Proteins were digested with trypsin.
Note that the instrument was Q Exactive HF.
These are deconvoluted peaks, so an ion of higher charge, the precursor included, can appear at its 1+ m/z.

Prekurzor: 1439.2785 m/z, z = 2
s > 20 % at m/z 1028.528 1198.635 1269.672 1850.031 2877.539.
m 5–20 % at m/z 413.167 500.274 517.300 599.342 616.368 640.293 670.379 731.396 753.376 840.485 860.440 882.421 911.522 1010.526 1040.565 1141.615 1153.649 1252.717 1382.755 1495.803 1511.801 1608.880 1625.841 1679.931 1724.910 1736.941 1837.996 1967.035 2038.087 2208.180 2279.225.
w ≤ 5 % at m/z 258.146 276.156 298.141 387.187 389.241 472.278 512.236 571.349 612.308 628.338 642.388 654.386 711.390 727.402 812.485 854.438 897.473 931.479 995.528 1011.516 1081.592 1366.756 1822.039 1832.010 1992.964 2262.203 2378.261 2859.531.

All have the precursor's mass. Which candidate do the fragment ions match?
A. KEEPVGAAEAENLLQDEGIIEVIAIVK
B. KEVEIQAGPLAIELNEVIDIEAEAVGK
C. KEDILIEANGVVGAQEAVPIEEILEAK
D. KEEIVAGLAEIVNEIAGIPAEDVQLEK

D, sequence KEEIVAGLAEIVNEIAGIPAEDVQLEK. The b and y ion matches total 2 for A, 6 for B, 3 for C and 38 for D.

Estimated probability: 0.99
Peak labels:
y2 +EK 276.156
y3 +L 389.241
y4 +Q 517.300
y5 +V 616.368
y6 +D 731.396
y7 +E 860.440
y8 +A 931.479
y9 +P 1028.528
y10 +I 1141.615
y11 +G 1198.635
y12 +A 1269.672
y13 +I 1382.755
y14 +E 1511.801
y15 +N 1625.841
y16 +V 1724.910
y17 +I 1837.996
y18 +E 1967.035
y19 +A 2038.087
y21 +GL 2208.180
y22 +A 2279.225
b2 +KE 258.146
b3 +E 387.187
b4 +I 500.274
b5 +V 599.342
b6 +A 670.379
b7 +G 727.402
b8 +L 840.485
b9 +A 911.522
b10 +E 1040.565
b11 +I 1153.649
b12 +V 1252.717
b13 +N 1366.756
b14 +E 1495.803
b15 +I 1608.880
b16 +A 1679.931
b17 +G 1736.941
b18 +I 1850.031
b22 2262.203
y9-H2O 1010.526
y16-NH3^2+ 854.438
b18-H2O 1832.010
a4 472.278
a5 571.349
a6 642.388
a8 812.485
a18 1822.039
prec 2877.539
int. PAE 298.141
int. PAED 413.167
int. PAEDV 512.236
int. PAEDVQ 640.293